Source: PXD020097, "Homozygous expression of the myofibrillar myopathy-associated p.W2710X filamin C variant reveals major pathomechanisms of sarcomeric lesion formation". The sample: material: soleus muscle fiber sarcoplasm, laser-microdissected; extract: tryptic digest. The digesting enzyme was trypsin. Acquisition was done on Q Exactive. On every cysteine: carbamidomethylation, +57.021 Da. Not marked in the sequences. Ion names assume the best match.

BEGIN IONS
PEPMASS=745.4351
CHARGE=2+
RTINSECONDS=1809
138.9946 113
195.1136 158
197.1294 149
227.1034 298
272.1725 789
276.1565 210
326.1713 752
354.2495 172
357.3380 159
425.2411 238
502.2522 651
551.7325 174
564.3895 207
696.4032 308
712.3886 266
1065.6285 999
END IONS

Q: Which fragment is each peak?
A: 276.1565: y2, 502.2522: y4, 712.3886: y6, 1065.6285: y9, 197.1294: b2, 326.1713: b3, 425.2411: b4, 227.1034: PE internal, 354.2495: PKK internal, 564.3895: PKKPI internal

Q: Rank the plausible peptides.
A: VPEVPKKPIPEEK
Posterior probability: 99%

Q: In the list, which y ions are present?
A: y2, y4, y6 and y9.